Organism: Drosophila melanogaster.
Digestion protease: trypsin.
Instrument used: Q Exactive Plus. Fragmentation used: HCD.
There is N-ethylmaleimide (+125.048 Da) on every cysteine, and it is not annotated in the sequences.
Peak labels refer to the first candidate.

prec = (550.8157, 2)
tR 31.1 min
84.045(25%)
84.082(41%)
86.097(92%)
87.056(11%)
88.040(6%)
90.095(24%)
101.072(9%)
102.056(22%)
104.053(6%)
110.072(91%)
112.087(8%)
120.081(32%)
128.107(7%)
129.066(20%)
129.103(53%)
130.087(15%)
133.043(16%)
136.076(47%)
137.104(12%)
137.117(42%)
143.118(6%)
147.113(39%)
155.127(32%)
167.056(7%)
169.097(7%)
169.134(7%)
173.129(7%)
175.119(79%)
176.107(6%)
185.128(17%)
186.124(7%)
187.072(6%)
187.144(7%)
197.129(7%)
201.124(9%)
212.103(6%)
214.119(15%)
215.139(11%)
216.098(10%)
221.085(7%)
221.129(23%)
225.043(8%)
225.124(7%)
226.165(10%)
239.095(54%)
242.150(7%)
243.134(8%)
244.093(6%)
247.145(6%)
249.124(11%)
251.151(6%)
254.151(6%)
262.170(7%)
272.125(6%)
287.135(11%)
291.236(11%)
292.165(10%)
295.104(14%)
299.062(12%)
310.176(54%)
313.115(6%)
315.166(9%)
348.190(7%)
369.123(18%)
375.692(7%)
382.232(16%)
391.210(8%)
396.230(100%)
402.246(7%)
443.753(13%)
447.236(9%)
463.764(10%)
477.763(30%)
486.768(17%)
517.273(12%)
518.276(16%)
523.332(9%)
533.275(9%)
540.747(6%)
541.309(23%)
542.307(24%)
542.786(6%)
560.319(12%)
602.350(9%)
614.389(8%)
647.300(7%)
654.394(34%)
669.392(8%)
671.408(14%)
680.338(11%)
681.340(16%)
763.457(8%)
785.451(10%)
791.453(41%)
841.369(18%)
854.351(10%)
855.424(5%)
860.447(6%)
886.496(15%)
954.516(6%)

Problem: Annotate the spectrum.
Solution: 147.113 [y1] | 310.176 [y2] | 447.236 [y3] | 560.319 [y4] | 541.309 [b5] | 654.394 [b6] | 791.453 [b7] | 396.230 [b7^2+] | 954.516 [b8] | 477.763 [b8^2+] | 129.103 [y1-H2O] | 130.087 [y1-NH3] | 292.165 [y2-H2O] | 763.457 [a7] | 542.307 [precursor-NH3^2+] | 84.045 [imm(E-H2O)] | 84.082 [imm(K-NH3)] | 86.097 [imm(L/I)] | 102.056 [imm(E)] | 110.072 [imm(H)] | 112.087 [imm(R-NH3)] | 136.076 [imm(Y)]

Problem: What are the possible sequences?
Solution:
  RALAELHYK, fairly confident, 90%

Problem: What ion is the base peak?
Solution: What appears at m/z 396.230 is b7^2+, namely the first 7 residues (RALAELH), charge 2+.

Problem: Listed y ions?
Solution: y1, y2, y3 and y4.